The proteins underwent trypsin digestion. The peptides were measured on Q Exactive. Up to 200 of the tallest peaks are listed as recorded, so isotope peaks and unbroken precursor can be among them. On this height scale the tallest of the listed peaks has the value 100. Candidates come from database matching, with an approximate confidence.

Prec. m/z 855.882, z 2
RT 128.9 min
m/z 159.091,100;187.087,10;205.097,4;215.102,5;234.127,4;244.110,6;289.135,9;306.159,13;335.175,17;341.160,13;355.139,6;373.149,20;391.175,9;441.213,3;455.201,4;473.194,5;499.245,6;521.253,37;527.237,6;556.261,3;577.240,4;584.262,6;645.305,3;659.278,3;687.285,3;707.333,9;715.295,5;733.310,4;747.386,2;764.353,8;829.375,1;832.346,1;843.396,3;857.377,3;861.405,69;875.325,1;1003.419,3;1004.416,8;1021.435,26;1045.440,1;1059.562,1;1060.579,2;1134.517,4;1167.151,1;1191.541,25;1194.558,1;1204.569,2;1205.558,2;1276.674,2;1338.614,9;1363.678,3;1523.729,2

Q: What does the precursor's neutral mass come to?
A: 1709.749 Da, obtained as 2 × (m/z − 1.00728).

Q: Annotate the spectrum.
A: 159.091 is immonium W, 205.097 is FG internal, 244.110 is GW internal, 335.175 is y(3), 341.160 is PGW internal, 355.139 is b(3)-H2O, 373.149 is b(3), 391.175 is WFG internal, 521.253 is y(4), 527.237 is PGWW internal, 577.240 is b(5), 584.262 is PGWWG internal, 707.333 is y(5), 715.295 is PGWWGM internal, 764.353 is y(6), 832.346 is b(7)-H2O, 861.405 is y(7), 1021.435 is y(8), 1134.517 is y(9), 1191.541 is y(10), 1338.614 is y(11)

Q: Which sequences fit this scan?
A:
1. GEWFGLC[+57.0215]PGWWGMK (prob. 99%)